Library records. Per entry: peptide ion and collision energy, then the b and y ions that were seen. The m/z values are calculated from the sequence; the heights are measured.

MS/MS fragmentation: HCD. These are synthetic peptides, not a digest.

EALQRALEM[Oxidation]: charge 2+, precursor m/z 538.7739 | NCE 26
166.053/999 <y1>
201.087/260 <b2>
295.096/549 <y2>
314.171/90 <b3>
382.192/50 <y6++>
408.180/130 <y3>
438.734/310 <y7++>
442.230/20 <b4>
456.251/10 <b8++>
474.253/50 <y8++>
479.217/90 <y4>
598.331/120 <b5>
635.318/420 <y5>
669.368/130 <b6>
763.377/529 <y6>
782.452/589 <b7>
876.461/430 <y7>
911.495/629 <b8>
947.498/30 <y8>

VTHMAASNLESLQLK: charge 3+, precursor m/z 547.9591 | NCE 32
147.113/110 <y1>
201.123/90 <b2>
260.197/230 <y2>
294.689/10 <y5++>
306.152/20 <b6++>
338.182/150 <b3>
349.668/30 <b7++>
388.255/150 <y3>
406.690/60 <b8++>
415.753/20 <y7++>
463.232/40 <b9++>
469.223/130 <b4>
501.340/160 <y4>
540.260/220 <b5>
588.372/999 <y5>
611.297/320 <b6>
698.329/130 <b7>
717.414/749 <y6>
812.372/350 <b8>
830.498/130 <y7>
925.456/80 <b9>
944.541/10 <y8>

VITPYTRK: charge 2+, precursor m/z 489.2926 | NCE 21
147.113/20 <y1>
213.160/509 <b2>
314.207/360 <b3>
332.692/130 <y5++>
383.216/999 <y6++>
439.758/80 <y7++>
567.325/30 <y4>
664.378/869 <y5>
765.425/779 <y6>
878.509/20 <y7>

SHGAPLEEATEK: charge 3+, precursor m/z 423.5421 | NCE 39
147.113/370 <y1>
225.098/360 <b2>
225.608/70 <b5++>
276.155/150 <y2>
282.120/490 <b3>
353.157/999 <b4>
377.203/240 <y3>
448.240/190 <y4>
450.210/280 <b5>
563.294/130 <b6>
577.283/130 <y5>
692.336/20 <b7>
706.325/100 <y6>

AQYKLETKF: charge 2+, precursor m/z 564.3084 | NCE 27
166.086/390 <y1>
200.103/979 <b2>
294.181/170 <y2>
363.166/120 <b3>
395.229/310 <y3>
464.761/280 <y7++>
481.769/280 <b8++>
524.271/100 <y4>
528.790/110 <y8++>
604.345/120 <b5>
637.356/250 <y5>
733.388/410 <b6>
765.451/240 <y6>
834.436/360 <b7>
928.514/999 <y7>
962.531/130 <b8>

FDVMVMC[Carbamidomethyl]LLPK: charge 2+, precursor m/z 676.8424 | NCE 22
147.113/40 <y1>
244.166/879 <y2>
263.103/470 <b2>
357.250/230 <y3>
362.171/689 <b3>
470.334/50 <y4>
493.212/330 <b4>
496.260/40 <y8++>
545.795/250 <y9++>
592.280/310 <b5>
630.364/280 <y5>
723.320/90 <b6>
761.405/999 <y6>
860.473/869 <y7>
883.351/40 <b7>
991.514/899 <y8>
996.435/140 <b8>
1090.582/350 <y9>
1109.519/360 <b9>
1205.609/100 <y10>
1206.572/20 <b10>

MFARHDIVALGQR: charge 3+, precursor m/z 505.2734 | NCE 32
175.119/110 <y1>
237.145/10 <y4++>
279.116/60 <b2>
303.178/30 <y2>
360.199/360 <y3>
379.674/899 <b6++>
436.216/410 <b7++>
473.283/400 <y4>
485.750/140 <b8++>
506.254/30 <b4>
521.269/50 <b9++>
544.320/999 <y5>
582.833/20 <y10++>
618.352/390 <y11++>
643.389/519 <y6>
691.886/569 <y12++>
756.473/130 <y7>
758.340/579 <b6>
871.424/180 <b7>
970.493/40 <b8>
1008.559/30 <y9>
1041.530/30 <b9>

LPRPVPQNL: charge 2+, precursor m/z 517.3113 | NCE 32
132.102/50 <y1>
246.145/120 <y2>
282.187/30 <b5++>
330.713/50 <b6++>
367.245/100 <b3>
374.203/20 <y3>
394.742/60 <b7++>
451.764/50 <b8++>
464.298/10 <b4>
471.256/170 <y4>
563.366/999 <b5>
660.419/20 <b6>
788.478/430 <b7>
823.478/20 <y7>
902.521/100 <b8>
920.531/60 <y8>

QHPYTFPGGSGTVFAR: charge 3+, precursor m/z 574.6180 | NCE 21
175.119/10 <y1>
266.125/30 <b2>
325.685/10 <y6++>
387.682/30 <b6++>
393.224/110 <y3>
397.711/10 <y8++>
436.208/50 <b7++>
464.719/50 <b8++>
474.749/999 <y10++>
492.293/120 <y4>
493.230/50 <b9++>
536.746/40 <b10++>
548.283/60 <y11++>
593.341/60 <y5>
615.781/40 <b12++>
627.289/100 <b5>
650.362/160 <y6>
728.865/10 <y14++>
737.394/70 <y7>
774.357/420 <b6>
794.416/80 <y8>
851.437/180 <y9>
928.431/50 <b8>
948.490/110 <y10>
985.453/30 <b9>

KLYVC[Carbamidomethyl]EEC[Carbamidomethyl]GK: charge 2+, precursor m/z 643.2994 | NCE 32
147.113/65 <y1>
204.134/143 <y2>
242.186/169 <b2>
364.165/402 <y3>
405.250/117 <b3>
493.208/195 <y4>
504.318/91 <b4>
522.710/26 <y8++>
622.250/169 <y5>
664.349/26 <b5>
782.281/661 <y6>
793.391/39 <b6>
881.349/506 <y7>
922.434/65 <b7>
1044.412/999 <y8>
1082.464/26 <b8>
1139.486/26 <b9>
1157.497/415 <y9>

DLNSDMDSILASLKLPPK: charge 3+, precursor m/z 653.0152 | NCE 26
229.118/300 <b2>
244.166/20 <y2>
341.218/220 <y3>
343.161/80 <b3>
430.193/40 <b4>
454.302/30 <y4>
483.821/30 <y9++>
582.397/20 <y5>
583.879/40 <y11++>
641.392/80 <y12++>
695.481/20 <y6>
706.913/150 <y13++>
764.426/210 <y14++>
782.513/50 <y7>
807.942/450 <y15++>
853.551/70 <y8>
857.440/120 <b16++>
864.964/999 <y16++>
966.635/70 <y9>
1166.751/20 <y11>
1281.778/20 <y12>

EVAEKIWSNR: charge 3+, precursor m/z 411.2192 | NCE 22
175.119/20 <y1>
229.118/20 <b2>
281.640/30 <y4++>
289.162/20 <y2>
376.194/210 <y3>
402.230/210 <y6++>
466.751/200 <y7++>
502.270/999 <y8++>
551.804/30 <y9++>
562.273/220 <y4>
675.357/90 <y5>
803.452/20 <y6>

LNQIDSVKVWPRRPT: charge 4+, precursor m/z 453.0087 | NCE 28
228.134/203 <b2>
356.193/85 <b3>
406.730/51 <y6++>
409.244/237 <y10+++>
447.586/288 <y11+++>
456.264/119 <y7++>
485.281/339 <y12+++>
520.312/220 <y8++>
527.967/356 <y13+++>
531.639/51 <b13+++>
565.981/999 <y14+++>
569.846/85 <y9++>
613.362/271 <y10++>
670.875/914 <y11++>
718.904/51 <b12++>
727.417/762 <y12++>
791.447/17 <y13++>

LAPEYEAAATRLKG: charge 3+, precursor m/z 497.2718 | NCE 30
185.128/375 <b2>
204.134/62 <y2>
323.206/62 <y6++>
358.724/31 <y7++>
394.243/94 <y8++>
458.764/94 <y9++>
473.319/62 <y4>
540.296/468 <y10++>
574.367/156 <y5>
604.817/312 <y11++>
645.404/250 <y6>
653.344/999 <y12++>
688.862/94 <y13++>
703.330/31 <b6>
716.441/219 <y7>
787.478/250 <y8>
916.521/94 <y9>
1079.584/125 <y10>